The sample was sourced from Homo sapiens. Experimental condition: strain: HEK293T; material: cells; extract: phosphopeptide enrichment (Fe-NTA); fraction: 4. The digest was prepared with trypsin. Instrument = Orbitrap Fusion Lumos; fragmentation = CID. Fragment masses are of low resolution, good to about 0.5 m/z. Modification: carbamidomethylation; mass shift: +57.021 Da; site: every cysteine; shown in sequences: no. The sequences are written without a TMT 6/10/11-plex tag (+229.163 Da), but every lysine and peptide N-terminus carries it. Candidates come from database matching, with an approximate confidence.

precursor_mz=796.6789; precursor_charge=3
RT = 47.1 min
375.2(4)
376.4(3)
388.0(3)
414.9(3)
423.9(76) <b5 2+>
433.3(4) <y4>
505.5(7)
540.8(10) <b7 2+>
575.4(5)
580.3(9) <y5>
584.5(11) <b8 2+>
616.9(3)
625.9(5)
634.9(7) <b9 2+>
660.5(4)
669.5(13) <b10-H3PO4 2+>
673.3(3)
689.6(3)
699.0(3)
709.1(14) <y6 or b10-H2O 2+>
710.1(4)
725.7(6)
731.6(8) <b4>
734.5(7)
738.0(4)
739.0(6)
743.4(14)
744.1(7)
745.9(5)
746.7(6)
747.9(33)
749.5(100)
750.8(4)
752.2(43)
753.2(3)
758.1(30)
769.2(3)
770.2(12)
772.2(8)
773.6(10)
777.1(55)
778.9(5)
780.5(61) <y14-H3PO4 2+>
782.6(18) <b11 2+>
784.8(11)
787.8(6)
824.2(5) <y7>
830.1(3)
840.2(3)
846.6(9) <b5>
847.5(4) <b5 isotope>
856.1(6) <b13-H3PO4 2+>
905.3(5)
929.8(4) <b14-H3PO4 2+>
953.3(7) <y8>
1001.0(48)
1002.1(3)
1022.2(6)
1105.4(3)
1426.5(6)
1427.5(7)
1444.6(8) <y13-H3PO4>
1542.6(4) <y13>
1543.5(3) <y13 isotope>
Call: RFPTDYASTS[Phospho]EDEFGSNR
Confidence: 0.65
Competing matches: RFPTDYAS[Phospho]TSEDEFGSNR (0.20); RFPTDYAST[Phospho]SEDEFGSNR (0.10)
Protein: Centrosomal protein of 170 kDa (CEP170, Q5SW79); Location: 1232-1249